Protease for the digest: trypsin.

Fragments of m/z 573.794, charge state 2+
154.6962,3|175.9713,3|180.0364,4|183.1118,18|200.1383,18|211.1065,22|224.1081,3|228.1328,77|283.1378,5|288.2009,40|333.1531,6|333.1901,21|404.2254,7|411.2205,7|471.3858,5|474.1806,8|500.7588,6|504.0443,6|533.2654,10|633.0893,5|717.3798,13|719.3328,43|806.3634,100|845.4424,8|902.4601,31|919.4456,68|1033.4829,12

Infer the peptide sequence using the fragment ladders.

Given a precursor m/z of 573.794 and a charge of 2+, the neutral mass equals 1145.573 Da.

The y ions, taken from the C-terminus, build up from water plus a proton (19.018):
y2 333.1901: +314.1723 = a gap (could be K + W, in either order)
y3 404.2254: +71.0353 = A
y4 533.2654: +129.0400 = E
y(n) 719.3328: +186.0674 = a gap (could be W, or A + D, or E + G, in either order)
y(n) 806.3634: +87.0306 = S
y(n) 919.4456: +113.0822 = L/I
y(n) 1033.4829: +114.0373 = N
Beyond the last y ion, up to the whole peptide (MH+): 113.10 = L/I

These steps get as far as LNLS[186.0674]EA[314.1723], leaving the gaps open. L = Leu or Ile.

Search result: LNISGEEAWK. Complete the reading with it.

186.0674 Da is GE, whose residues add up to 186.064.
314.1723 Da is WK, whose residues add up to 314.174.
The peptide's calculated mass is 1145.572 Da.

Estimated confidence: high, 99%
Matched peaks: 333.19 (y2); 404.23 (y3); 533.27 (y4); 719.33 (y6); 806.36 (y7); 919.45 (y8); 1033.48 (y9); 228.13 (b2); 211.11 (b2-NH3); 411.22 (b4-NH3); 200.14 (a2)